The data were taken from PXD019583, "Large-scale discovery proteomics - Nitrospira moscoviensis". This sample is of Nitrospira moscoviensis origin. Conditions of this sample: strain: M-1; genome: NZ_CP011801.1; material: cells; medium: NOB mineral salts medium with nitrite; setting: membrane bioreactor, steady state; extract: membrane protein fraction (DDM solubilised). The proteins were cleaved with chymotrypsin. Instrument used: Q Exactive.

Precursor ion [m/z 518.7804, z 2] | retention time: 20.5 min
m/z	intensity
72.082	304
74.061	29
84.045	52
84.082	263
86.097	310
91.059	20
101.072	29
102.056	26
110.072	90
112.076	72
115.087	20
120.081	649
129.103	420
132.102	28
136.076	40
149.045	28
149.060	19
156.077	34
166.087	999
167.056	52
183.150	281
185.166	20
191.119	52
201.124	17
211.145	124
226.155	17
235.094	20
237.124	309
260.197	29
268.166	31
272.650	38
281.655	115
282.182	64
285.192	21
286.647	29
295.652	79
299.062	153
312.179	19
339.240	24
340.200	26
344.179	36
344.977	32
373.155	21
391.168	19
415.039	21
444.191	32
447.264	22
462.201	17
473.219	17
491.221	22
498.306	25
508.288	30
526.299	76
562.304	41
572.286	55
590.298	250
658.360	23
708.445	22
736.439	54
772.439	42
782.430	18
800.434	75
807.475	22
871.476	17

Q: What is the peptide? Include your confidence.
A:
#1 KAGM[Oxidation]SVPIAF, very high

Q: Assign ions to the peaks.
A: 72.082 is immonium V, 84.082 is immonium K-NH3, 86.097 is immonium L/I, 120.081 is immonium F, 166.087 is y1, 183.150 is int(PI-CO), 211.145 is int(PI), 237.124 is y2, 282.182 is int(PIA), 286.647 is b6-H2O++, 295.652 is b6++, 340.200 is b4-CH4SO, 344.179 is b7++, 391.168 is int(GM[Oxidation]SV), 447.264 is y4, 473.219 is b5-H2O, 526.299 is b6-CH4SO, 562.304 is a6, 572.286 is b6-H2O, 590.298 is b6, 736.439 is b8-CH4SO, 772.439 is a8, 782.430 is b8-H2O, 800.434 is b8, 807.475 is b9-CH4SO, 871.476 is b9

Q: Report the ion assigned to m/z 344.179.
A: At m/z 344.179: b7++, corresponding to the first 7 residues (KAGMSVP), charge 2+.

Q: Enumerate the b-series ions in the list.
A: b6, b7, b8 and b9.

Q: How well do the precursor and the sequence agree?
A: The calculated value is m/z 518.7784, and the resulting error is +3.8 ppm.